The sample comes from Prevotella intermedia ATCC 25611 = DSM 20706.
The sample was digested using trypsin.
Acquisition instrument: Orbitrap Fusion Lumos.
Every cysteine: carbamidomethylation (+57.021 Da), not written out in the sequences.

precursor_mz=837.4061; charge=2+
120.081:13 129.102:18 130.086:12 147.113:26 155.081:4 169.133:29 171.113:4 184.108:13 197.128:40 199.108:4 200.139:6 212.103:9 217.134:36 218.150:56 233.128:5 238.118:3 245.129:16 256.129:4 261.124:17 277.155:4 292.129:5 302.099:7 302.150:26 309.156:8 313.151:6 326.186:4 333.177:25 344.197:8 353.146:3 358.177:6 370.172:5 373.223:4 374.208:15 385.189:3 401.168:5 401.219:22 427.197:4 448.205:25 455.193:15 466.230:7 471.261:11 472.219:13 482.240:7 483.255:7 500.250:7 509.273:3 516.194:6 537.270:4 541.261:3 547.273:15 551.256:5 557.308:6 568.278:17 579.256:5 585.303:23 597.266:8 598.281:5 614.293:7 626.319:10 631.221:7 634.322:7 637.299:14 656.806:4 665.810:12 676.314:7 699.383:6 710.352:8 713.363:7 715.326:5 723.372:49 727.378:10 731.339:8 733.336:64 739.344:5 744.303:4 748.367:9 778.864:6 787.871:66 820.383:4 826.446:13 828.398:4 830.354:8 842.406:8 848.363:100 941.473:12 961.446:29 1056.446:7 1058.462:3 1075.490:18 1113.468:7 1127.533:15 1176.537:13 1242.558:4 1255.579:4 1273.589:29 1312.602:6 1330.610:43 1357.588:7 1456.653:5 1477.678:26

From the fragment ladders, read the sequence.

Precursor m/z 837.4061, charge 2+, neutral mass 1672.798 Da.

Reading the y ions from the C-terminus, with water plus a proton (19.018) as the start:
y1 147.113: +128.095 = K
y2 218.150: +71.037 = A
y3 333.177: +115.027 = D
y4 448.205: +115.028 = D
y5 547.273: +99.068 = V
y6 676.314: +129.041 = E
y7 733.336: +57.022 = G
y8 848.363: +115.027 = a gap consistent with D
y9 961.446: +113.083 = L/I
y10 1075.490: +114.044 = N
y11 1176.537: +101.047 = T
y12 1273.589: +97.052 = P
y13 1330.610: +57.021 = G
y14 1477.678: +147.068 = F
From the final y ion to the full peptide (MH+): 196.13 = tentatively P + V, order unknown

The b ions, taken from the N-terminus, build up from a proton (1.007):
b2 197.128: +196.121 = tentatively P + V, order unknown
b3 344.197: +147.069 = F
b4 401.219: +57.022 = G
b? 713.363: +312.144 = a gap (residues unknown)
b? 826.446: +113.083 = L/I
b? 941.473: +115.027 = a gap consistent with D
b? 1127.533: +186.060 = tentatively W, or A + D, or E + G, order unknown
b? 1456.653: +329.120 = a gap (residues unknown)
From the last b ion up to MH+ less water: 199.14 = tentatively A + K, order unknown

The steps fix {196.121}FGPTNL{115.027}GEVDDAK, where a mass stands for residues that they leave open. L stands for leucine or isoleucine, which have the same mass.

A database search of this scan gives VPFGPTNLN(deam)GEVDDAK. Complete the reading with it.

Gap 196.121 -> VP (196.121)
Gap 115.027 -> N(deam) (115.027)
Peptide mass: 1672.794 Da (calculated).

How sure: almost certain, 99%
Peak labels: y1 (147.113) | y2 (218.150) | y3 (333.177) | y4 (448.205) | y5 (547.273) | y6 (676.314) | y7 (733.336) | y8 (848.363) | y9 (961.446) | y10 (1075.490) | y11 (1176.537) | y12 (1273.589) | y12++ (637.299) | y13 (1330.610) | y13++ (665.810) | y14 (1477.678) | y14++ (739.344) | y15++ (787.871) | b2 (197.128) | b3 (344.197) | b4 (401.219) | b7 (713.363) | b8 (826.446) | b9 (941.473) | b11 (1127.533) | b14 (1456.653) | y1-H2O (129.102) | y1-NH3 (130.086) | y2-H2O (200.139) | y7-H2O (715.326) | y8-H2O (830.354) | y9-H2O++ (472.219) | y10-NH3 (1058.462) | y12-H2O (1255.579) | y13-H2O (1312.602) | y13-H2O++ (656.806) | y15-H2O++ (778.864) | b3-H2O (326.186) | a2 (169.133) | a4 (373.223) | prec-H2O++ (828.398) | int(GP) (155.081) | int(PT-CO) (171.113) | int(PT) (199.108) | int(PF-CO) (217.134) | int(GPT-H2O) (238.118) | int(PF) (245.129) | int(GPT) (256.129) | int(N(deam)GE) (302.099) | int(PFG) (302.150) | int(PTN) (313.151) | int(GPTN) (370.172) | int(N(deam)GEV) (401.168) | int(PFGPT) (500.250) | int(PTNLN(deam)) (541.261) | int(PTNLN(deam)G) (598.281) | int(PFGPTN) (614.293) | imm(F) (120.081)